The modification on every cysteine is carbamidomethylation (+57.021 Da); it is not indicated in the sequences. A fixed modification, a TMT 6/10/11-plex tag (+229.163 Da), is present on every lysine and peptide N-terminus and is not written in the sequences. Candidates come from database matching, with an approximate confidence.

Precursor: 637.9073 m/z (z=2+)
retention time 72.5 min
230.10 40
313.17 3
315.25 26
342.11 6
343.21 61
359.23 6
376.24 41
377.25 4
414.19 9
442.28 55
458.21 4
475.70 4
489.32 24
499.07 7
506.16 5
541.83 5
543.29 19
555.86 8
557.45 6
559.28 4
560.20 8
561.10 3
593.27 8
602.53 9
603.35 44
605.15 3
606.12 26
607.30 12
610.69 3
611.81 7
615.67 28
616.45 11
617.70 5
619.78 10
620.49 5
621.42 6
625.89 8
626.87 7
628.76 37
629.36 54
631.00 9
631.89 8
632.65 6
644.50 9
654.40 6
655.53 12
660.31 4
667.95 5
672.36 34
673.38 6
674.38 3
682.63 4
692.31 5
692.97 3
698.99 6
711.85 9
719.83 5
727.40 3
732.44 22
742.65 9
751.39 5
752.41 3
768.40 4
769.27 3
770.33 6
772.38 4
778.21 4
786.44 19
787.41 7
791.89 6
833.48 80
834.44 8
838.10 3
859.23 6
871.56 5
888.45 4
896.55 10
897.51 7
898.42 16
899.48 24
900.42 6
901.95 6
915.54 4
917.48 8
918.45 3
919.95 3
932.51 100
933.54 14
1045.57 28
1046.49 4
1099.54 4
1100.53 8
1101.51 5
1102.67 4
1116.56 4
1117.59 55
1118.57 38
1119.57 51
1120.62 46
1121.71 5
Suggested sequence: LVTENLK - very high
Chemical formula: C52[13C]8H105N11[15N]2O16
Monoisotopic mass: 1273.8011 Da
Mass error: -0.9 ppm
Share of listed intensity explained: 46%
Cleavages seen: 6 of 6
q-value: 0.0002
Source protein: Anoctamin-10 (ANO10, Q9NW15)
Organism: Homo sapiens
Residues whose order the peaks leave open: none
Matched peaks:
315.25	a1
343.21	b1
359.23	y1-NH3
376.24	y1
377.25	y1 M+1
414.19	a2
442.28	b2
489.32	y2
543.29	b3
603.35	y3
628.76	p-H2O++
654.40	b4-H2O
672.36	b4
673.38	b4 M+1
732.44	y4
768.40	b5-H2O
786.44	b5
787.41	b5 M+1
833.48	y5
834.44	y5 M+1
899.48	b6
900.42	b6 M+1
915.54	y6-NH3
932.51	y6
933.54	y6 M+1

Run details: The sample was taken from Homo sapiens. Proteolysis was carried out with trypsin. MS/MS on Orbitrap Fusion, fragmentation by CID. Fragment tolerance: 0.5 m/z.